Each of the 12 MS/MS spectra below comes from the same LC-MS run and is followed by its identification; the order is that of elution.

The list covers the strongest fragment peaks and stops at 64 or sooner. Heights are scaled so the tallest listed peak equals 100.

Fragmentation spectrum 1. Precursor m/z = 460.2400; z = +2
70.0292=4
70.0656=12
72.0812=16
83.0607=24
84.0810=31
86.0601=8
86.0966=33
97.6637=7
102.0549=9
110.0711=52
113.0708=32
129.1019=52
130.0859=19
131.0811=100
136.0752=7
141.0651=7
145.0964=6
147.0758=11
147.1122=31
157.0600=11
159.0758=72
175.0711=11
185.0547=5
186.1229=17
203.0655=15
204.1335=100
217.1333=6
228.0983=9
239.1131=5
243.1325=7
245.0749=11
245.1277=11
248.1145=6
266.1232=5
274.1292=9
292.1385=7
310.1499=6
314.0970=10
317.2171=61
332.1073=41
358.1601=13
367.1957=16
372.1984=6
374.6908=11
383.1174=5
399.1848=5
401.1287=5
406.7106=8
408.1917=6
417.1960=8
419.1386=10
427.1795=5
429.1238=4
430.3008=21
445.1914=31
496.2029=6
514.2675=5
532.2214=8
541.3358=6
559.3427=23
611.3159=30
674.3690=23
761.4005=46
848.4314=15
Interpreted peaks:
y(1) +K	147.1122
y(2) +G	204.1335
y(3) +I	317.2171
y(4) +I	430.3008
y(5) +E	559.3427
y(6) +D	674.3690
y(7) +S	761.4005
y(8) +S	848.4314
b(2) +AS	159.0758
y(1)-H2O	129.1019
y(1)-NH3	130.0859
y(2)-H2O	186.1229
y(5)-H2O	541.3358
y(7)-H2O++	372.1984
b(2)-H2O	141.0651
b(3)-H2O	228.0983
a(2)	131.0811
int SS-CO	147.0758
int SS-H2O	157.0600
int SS	175.0711
int SD-H2O	185.0547
int SD	203.0655
int EI	243.1325
int DE	245.0749
int SDE-H2O	314.0970
int SDE	332.1073
int DEI	358.1601
int SSDE	419.1386
int SDEI	445.1914
immonium K-NH3	84.0810
immonium L/I	86.0966
immonium E	102.0549
ID: ASSDEIIGK 99%
Modifications: none
Calculated mass: 918.4658 Da
Precursor mass error: -0.4 ppm
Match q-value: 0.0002

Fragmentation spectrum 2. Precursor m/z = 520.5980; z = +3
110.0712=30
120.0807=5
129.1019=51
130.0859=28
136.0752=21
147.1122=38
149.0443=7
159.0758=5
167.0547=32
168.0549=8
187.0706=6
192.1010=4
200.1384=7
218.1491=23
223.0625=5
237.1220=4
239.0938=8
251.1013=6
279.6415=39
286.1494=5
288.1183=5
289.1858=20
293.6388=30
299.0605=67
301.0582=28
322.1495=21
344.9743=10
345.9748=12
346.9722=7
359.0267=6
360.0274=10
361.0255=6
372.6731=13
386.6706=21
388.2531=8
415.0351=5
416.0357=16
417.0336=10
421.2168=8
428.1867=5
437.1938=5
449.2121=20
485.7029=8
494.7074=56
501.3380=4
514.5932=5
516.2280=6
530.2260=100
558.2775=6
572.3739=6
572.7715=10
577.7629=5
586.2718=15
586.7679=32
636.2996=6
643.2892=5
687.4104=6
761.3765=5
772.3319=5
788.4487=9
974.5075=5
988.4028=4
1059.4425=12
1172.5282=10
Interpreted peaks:
y(1) +K	147.1122
y(2) +A	218.1491
y(3) +A	289.1858
y(4) +V	388.2531
y(5) +L	501.3380
y(6) +A	572.3739
y(8) +TD	788.4487
y(10) +GE	974.5075
b(2) +RE	286.1494
b(3) +Y	449.2121
b(4) +H	586.2718
b(4)++	293.6388
b(5) +G	643.2892
b(5)++	322.1495
b(6) +E	772.3319
b(6)++	386.6706
b(7)++ +T	437.1938
b(8) +D	988.4028
b(8)++	494.7074
b(9) +A	1059.4425
b(9)++	530.2260
b(10) +L	1172.5282
b(10)++	586.7679
b(11)++ +V	636.2996
y(1)-H2O	129.1019
y(1)-NH3	130.0859
y(2)-H2O	200.1384
b(7)-H2O++	428.1867
b(8)-H2O++	485.7029
b(10)-H2O++	577.7629
a(3)	421.2168
a(4)	558.2775
prec-H2O+++	514.5932
int GE-CO	159.0758
int GE	187.0706
int GET	288.1183
immonium H	110.0712
immonium Y	136.0752
ID: REYHGETDALVAAK 99%
Modifications: none
Calculated mass: 1558.7740 Da
Precursor mass error: -1.2 ppm
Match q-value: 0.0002

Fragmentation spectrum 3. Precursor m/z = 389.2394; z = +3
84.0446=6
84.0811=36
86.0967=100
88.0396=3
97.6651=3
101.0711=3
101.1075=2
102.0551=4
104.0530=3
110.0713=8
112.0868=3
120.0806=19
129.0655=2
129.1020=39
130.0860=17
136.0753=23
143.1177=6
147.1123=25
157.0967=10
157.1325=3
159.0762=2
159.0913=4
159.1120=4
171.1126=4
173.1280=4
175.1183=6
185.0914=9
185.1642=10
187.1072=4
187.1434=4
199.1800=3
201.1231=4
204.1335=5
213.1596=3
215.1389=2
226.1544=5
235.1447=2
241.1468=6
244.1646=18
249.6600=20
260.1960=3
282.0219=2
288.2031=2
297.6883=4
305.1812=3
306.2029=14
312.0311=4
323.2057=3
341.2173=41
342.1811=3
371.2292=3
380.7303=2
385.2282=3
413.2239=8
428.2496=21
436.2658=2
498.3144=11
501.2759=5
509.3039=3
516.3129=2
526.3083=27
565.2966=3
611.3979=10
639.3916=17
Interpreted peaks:
y(1) +K	147.1123
y(2) +P	244.1646
y(3) +P	341.2173
y(3)++	171.1126
y(4) +S	428.2496
b(4)	413.2239
b(5) +L	526.3083
b(6) +I	639.3916
y(1)-H2O	129.1020
y(1)-NH3	130.0860
y(2)-H2O	226.1544
y(3)-H2O	323.2057
y(5)-H2O	509.3039
a(4)	385.2282
a(5)	498.3144
a(6)	611.3979
int SP-CO	157.0967
int VS-CO	159.1120
int SP	185.0914
int IV-CO	185.1642
int VS	187.1072
int IV	213.1596
immonium Q-NH3	84.0446
immonium K-NH3	84.0811
immonium L/I	86.0967
immonium Q	101.0711
immonium K	101.1075
immonium R-NH3	112.0868
ID: GQRALIVSPPK 99%
Modifications: none
Calculated mass: 1164.6979 Da
Precursor mass error: -1.3 ppm
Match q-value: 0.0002

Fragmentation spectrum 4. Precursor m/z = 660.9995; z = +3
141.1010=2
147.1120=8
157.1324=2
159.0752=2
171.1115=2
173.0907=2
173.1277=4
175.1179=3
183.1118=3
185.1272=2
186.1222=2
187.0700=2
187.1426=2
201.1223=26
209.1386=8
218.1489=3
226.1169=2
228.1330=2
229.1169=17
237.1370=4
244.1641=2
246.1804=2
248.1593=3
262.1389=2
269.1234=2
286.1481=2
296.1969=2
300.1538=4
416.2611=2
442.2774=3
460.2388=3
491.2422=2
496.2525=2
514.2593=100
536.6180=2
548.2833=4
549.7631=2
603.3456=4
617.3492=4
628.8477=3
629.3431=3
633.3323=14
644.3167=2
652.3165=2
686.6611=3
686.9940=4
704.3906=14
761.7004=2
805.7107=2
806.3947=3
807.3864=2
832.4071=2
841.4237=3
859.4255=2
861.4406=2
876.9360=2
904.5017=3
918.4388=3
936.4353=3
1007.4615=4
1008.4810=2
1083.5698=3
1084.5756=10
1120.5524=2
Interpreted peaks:
y(1) +K	147.1120
y(2) +A	218.1489
y(7)	603.3456
y(8) +T	704.3906
y(10) +TV	904.5017
y(17)++	841.4237
y(18)++ +A	876.9360
b(2) +DL	229.1169
b(3) +A	300.1538
y(12)-H2O	1120.5524
y(17)-H2O++	832.4071
a(2)	201.1223
ID: DLATGKEQSM(ox)TVTGGSALAK 90%
Modifications: oxidation on M10
Calculated mass: 1979.9834 Da
Precursor mass error: -3.4 ppm
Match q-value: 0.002

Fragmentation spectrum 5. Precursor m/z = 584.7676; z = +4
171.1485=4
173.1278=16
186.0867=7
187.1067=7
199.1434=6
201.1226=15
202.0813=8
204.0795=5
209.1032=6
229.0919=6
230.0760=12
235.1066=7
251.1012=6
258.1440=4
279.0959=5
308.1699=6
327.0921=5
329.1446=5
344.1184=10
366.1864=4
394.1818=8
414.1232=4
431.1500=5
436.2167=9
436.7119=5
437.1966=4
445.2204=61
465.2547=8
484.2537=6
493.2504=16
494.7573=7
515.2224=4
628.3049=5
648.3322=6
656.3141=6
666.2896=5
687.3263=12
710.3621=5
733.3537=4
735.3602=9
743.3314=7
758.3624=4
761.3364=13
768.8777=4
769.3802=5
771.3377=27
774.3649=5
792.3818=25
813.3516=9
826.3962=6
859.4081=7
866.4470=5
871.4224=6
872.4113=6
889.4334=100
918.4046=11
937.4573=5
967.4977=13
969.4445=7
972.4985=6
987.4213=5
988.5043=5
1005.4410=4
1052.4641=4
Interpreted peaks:
y(5)	648.3322
y(6) +S	735.3602
y(7) +G	792.3818
y(8) +P	889.4334
y(8)++	445.2204
y(9) +V	988.5043
y(9)++	494.7573
b(2) +GQ	186.0867
b(4) +AH	394.1818
b(5) +V	493.2504
b(6) +Y	656.3141
b(7) +D	771.3377
b(8) +F	918.4046
b(9) +S	1005.4410
y(7)-H2O	774.3649
y(8)-H2O	871.4224
y(8)-NH3	872.4113
y(8)-H2O++	436.2167
y(8)-NH3++	436.7119
b(9)-H2O	987.4213
a(4)	366.1864
a(5)	465.2547
int SN	202.0813
int AH	209.1032
int NN	229.0919
int ND	230.0760
int FS	235.1066
int YD-CO	251.1012
int YD	279.0959
int AHV	308.1699
int NDV	329.1446
int NND	344.1184
int SNND	431.1500
int HVYD	515.2224
int PGSTER	628.3049
ID: GQAHVYDFSNNDVPGSTERDK 99%
Modifications: none
Calculated mass: 2335.0465 Da
Precursor mass error: -2.2 ppm
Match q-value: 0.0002

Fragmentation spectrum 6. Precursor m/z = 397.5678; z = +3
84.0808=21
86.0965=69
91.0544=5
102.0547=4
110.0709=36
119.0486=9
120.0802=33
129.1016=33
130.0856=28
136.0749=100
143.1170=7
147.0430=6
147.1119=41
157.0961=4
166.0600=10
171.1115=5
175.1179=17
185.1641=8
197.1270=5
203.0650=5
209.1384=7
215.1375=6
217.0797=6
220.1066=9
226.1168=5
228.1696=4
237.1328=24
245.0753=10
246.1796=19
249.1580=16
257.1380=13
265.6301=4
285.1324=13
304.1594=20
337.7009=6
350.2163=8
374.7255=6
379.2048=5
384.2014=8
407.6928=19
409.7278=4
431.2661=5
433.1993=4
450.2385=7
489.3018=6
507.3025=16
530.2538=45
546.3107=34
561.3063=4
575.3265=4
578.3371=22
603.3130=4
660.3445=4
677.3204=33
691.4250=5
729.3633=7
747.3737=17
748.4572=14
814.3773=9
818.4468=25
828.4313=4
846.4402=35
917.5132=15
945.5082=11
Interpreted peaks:
y(1) +K	147.1119
y(2) +V	246.1796
y(5) +GSV	489.3018
y(10)++	546.3107
b(2) +VG	157.0961
b(8)	846.4402
b(9) +V	945.5082
y(1)-NH3	130.0856
y(2)-H2O	228.1696
b(8)-H2O	828.4313
a(2)	129.1016
a(8)	818.4468
a(9)	917.5132
immonium K-NH3	84.0808
immonium L/I	86.0965
immonium E	102.0547
immonium F	120.0802
ID: VGERFLGSVVK 99%
Modifications: none
Calculated mass: 1189.6819 Da
Precursor mass error: -0.3 ppm
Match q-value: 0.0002
Probable second peptide in the scan: YIVHFPEER, charge 3, m/z 397.20; its peaks: y(1) 175.1179, y(2) 304.1594, y(3) 433.1993, y(4) 530.2538, b(5) 660.3445, y(5) 677.3204, y(6) 814.3773

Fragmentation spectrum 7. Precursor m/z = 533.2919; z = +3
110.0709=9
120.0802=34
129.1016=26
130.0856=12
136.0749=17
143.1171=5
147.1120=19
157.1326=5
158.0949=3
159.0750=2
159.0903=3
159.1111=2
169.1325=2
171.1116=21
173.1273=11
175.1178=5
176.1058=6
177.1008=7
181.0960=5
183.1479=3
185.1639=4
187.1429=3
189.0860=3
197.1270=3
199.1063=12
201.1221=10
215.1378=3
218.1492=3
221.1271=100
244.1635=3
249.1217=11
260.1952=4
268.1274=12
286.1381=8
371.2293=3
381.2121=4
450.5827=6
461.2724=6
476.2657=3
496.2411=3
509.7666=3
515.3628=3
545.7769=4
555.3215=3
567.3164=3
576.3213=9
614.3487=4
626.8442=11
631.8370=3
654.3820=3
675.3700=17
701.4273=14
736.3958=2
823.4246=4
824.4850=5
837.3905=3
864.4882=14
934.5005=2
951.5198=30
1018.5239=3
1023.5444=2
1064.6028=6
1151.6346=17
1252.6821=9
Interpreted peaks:
y(1) +K	147.1120
y(2) +L	260.1952
y(4) +RV	515.3628
y(6) +GE	701.4273
y(7) +Y	864.4882
y(8) +S	951.5198
y(8)++	476.2657
y(9) +L	1064.6028
y(10) +S	1151.6346
y(10)++	576.3213
y(11) +T	1252.6821
y(11)++	626.8442
y(12)++ +P	675.3700
y(12)+++	450.5827
b(2) +TF	249.1217
y(1)-H2O	129.1016
y(1)-NH3	130.0856
y(8)-NH3	934.5005
y(10)-H2O++	567.3164
a(2)	221.1271
int PT-CO	171.1116
int SL-CO	173.1273
int PT-H2O	181.0960
int TS	189.0860
int PT	199.1063
int SL	201.1221
int PTS-H2O	268.1274
int PTS	286.1381
immonium F	120.0802
immonium Y	136.0749
ID: TFPTSLSYGERVLK 99%
Modifications: none
Calculated mass: 1596.8512 Da
Precursor mass error: +1.7 ppm
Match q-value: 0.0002

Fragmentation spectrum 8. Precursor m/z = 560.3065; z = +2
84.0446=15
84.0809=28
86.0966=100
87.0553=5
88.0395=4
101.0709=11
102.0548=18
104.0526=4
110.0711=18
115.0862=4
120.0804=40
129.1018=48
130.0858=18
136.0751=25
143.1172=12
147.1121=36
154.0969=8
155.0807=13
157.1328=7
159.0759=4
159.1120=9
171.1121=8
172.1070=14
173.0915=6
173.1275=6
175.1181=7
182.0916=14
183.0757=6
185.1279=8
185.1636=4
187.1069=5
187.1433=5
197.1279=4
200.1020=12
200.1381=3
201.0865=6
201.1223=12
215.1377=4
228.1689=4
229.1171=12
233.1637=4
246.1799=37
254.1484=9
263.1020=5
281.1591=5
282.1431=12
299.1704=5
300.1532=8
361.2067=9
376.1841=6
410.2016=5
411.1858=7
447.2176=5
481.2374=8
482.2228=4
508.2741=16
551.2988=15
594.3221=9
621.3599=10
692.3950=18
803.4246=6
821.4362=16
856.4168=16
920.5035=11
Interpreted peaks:
y(1) +K	147.1121
y(2) +V	246.1799
y(3) +D	361.2067
y(4) +F	508.2741
y(5) +I	621.3599
y(6) +A	692.3950
y(7) +E	821.4362
y(8) +V	920.5035
b(2) +QA	200.1020
b(3) +V	299.1704
y(1)-H2O	129.1018
y(1)-NH3	130.0858
y(2)-H2O	228.1689
y(7)-H2O	803.4246
b(2)-H2O	182.0916
b(2)-NH3	183.0757
b(3)-H2O	281.1591
b(3)-NH3	282.1431
b(4)-H2O	410.2016
b(4)-NH3	411.1858
b(5)-H2O	481.2374
b(5)-NH3	482.2228
b(6)-H2O	594.3221
b(8)-H2O	856.4168
a(1)	101.0709
a(2)	172.1070
prec-H2O++	551.2988
int AV-CO	143.1172
int AI-CO	157.1328
int AV	171.1121
int EA-CO	173.0915
int AI	185.1279
int EA	201.0865
int VE-CO	201.1223
int VE	229.1171
int FD	263.1020
int AVE	300.1532
int IFD	376.1841
immonium E-H2O	84.0446
immonium K-NH3	84.0809
immonium L/I	86.0966
immonium D	88.0395
immonium E	102.0548
immonium F	120.0804
ID: QAVEAIFDVK 99%
Modifications: none
Calculated mass: 1118.5972 Da
Precursor mass error: +1.1 ppm
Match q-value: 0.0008

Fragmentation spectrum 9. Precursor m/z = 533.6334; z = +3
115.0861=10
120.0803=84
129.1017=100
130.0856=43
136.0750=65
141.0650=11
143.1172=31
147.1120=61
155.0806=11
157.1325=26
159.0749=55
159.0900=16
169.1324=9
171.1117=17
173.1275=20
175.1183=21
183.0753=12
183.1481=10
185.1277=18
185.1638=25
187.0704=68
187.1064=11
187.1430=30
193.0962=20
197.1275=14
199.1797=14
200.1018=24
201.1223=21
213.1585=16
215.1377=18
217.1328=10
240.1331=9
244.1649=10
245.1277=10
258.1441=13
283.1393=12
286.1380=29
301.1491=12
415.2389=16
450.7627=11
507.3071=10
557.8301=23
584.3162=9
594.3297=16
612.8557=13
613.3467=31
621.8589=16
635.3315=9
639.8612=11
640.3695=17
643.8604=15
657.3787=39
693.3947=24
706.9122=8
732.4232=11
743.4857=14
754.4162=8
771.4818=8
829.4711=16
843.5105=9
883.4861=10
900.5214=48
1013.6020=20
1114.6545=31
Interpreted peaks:
y(1) +K	147.1120
y(8)	900.5214
y(8)++	450.7627
y(9) +I	1013.6020
y(9)++	507.3071
y(10) +T	1114.6545
y(10)++	557.8301
y(11)++ +Q	621.8589
y(12)++ +A	657.3787
y(13)++ +V	706.9122
b(2) +DA	187.0704
b(3) +V	286.1380
y(1)-H2O	129.1017
y(1)-NH3	130.0856
y(11)-H2O++	612.8557
y(11)-NH3++	613.3467
a(2)	159.0749
a(3)	258.1441
int AQT-H2O	283.1393
int AQT	301.1491
ID: DAVAQTIGNLRLAEK 99%
Modifications: none
Calculated mass: 1597.8788 Da
Precursor mass error: -0.2 ppm
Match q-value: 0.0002

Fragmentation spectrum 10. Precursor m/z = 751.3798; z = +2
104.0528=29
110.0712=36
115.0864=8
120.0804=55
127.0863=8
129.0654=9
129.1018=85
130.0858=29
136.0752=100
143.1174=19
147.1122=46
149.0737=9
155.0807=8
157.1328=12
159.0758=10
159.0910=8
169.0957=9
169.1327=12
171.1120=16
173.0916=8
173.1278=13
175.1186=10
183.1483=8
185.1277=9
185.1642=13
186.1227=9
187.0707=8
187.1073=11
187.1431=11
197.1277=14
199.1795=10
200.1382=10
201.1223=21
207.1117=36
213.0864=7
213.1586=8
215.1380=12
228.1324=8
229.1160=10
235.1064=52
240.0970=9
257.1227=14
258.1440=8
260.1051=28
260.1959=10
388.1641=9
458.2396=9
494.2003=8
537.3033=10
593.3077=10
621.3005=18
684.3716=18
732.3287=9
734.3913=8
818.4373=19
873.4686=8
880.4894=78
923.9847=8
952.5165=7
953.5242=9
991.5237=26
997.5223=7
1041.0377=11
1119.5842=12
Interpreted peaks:
y(1) +K	147.1122
y(2) +I	260.1959
y(4) +NY	537.3033
y(5) +F	684.3716
y(7) +PV	880.4894
b(2) +YA	235.1064
b(4) +MQ	494.2003
y(1)-H2O	129.1018
y(1)-NH3	130.0858
y(8)-NH3	991.5237
y(9)-NH3	1119.5842
a(2)	207.1117
int PV-CO	169.1327
int PV	197.1277
int QQ	257.1227
int MQ	260.1051
int MQQ	388.1641
int PVFN	458.2396
int PVFNY	621.3005
immonium M	104.0528
immonium F	120.0804
immonium Y	136.0752
ID: YAMQQPVFNYIK 99%
Modifications: none
Calculated mass: 1500.7435 Da
Precursor mass error: +1.0 ppm
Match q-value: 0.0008

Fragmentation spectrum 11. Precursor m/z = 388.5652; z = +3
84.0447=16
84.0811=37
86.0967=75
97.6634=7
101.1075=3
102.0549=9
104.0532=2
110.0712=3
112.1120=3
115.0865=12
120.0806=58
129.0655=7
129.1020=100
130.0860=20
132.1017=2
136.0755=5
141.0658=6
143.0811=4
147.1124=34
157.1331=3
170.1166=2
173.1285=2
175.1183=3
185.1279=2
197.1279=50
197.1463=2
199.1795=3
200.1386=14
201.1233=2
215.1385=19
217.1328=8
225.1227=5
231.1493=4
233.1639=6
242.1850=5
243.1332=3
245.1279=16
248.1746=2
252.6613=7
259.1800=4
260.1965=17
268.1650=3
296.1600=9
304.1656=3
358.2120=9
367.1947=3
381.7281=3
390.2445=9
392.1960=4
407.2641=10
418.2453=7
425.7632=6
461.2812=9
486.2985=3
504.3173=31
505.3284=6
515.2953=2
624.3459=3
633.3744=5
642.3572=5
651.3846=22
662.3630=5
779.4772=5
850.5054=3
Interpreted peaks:
y(1) +K	147.1124
y(2) +L	260.1965
y(3) +F	407.2641
y(4) +P	504.3173
y(4)++	252.6613
y(5) +F	651.3846
y(6) +K	779.4772
y(6)++	390.2445
y(7)++ +A	425.7632
y(8)++ +A	461.2812
b(2) +EL	243.1332
y(1)-H2O	129.1020
y(1)-NH3	130.0860
y(2)-H2O	242.1850
y(6)-NH3++	381.7281
b(2)-H2O	225.1227
b(3)-H2O	296.1600
b(4)-H2O	367.1947
b(6)-H2O	642.3572
a(1)	102.0549
a(2)	215.1385
int AA-CO	115.0865
int AA	143.0811
int LA-CO	157.1331
int LA	185.1279
int AK	200.1386
int FP-CO	217.1328
int FP	245.1279
int PFL	358.2120
int FPF	392.1960
int AAKF	418.2453
immonium E-H2O	84.0447
immonium K-NH3	84.0811
immonium L/I	86.0967
immonium K	101.1075
immonium F	120.0806
ID: ELAAKFPFLK 99%
Modifications: none
Calculated mass: 1162.6750 Da
Precursor mass error: -1.1 ppm
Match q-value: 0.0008

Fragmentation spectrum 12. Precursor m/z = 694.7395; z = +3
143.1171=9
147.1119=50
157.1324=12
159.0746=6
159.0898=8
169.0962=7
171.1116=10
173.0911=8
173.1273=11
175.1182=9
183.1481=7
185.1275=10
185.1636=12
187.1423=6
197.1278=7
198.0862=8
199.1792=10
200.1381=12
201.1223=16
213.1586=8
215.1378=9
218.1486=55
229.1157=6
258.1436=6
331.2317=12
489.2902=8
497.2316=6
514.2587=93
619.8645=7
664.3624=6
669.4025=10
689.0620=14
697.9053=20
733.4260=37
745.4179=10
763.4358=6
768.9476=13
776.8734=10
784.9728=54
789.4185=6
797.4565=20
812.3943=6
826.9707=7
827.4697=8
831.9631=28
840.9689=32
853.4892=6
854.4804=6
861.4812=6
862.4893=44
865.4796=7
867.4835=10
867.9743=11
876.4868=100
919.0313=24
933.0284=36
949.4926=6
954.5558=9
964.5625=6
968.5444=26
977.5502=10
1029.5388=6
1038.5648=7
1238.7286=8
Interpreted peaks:
y(1) +K	147.1119
y(2) +A	218.1486
y(3) +I	331.2317
y(9)	745.4179
y(17)++	784.9728
b(4)	514.2587
b(11)++	619.8645
b(13)++ +VG	697.9053
b(14)++ +A	733.4260
b(15)++ +A	768.9476
b(16)++ +G	797.4565
b(17)++ +S	840.9689
b(18)++ +A	876.4868
b(19)++ +I	933.0284
b(20)++ +A	968.5444
y(2)-H2O	200.1381
y(2)-NH3	201.1223
b(4)-NH3	497.2316
b(7)-NH3	865.4796
b(17)-H2O++	831.9631
b(18)-H2O++	867.4835
b(18)-NH3++	867.9743
prec-NH3+++	689.0620
int AI-CO	157.1324
int SA	159.0746
int AI	185.1275
int IV-CO	185.1636
int IV	213.1586
int LSG	258.1436
ID: RIEDVRIVLSGVGAAGSAIAK 99%
Modifications: none
Calculated mass: 2081.1957 Da
Precursor mass error: +0.5 ppm
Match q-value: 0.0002

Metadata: Conditions of this sample: organism: Homo sapiens; material: dental calculus (archaeological). Enzyme: trypsin. How were the spectra acquired? On Q Exactive Plus, using HCD.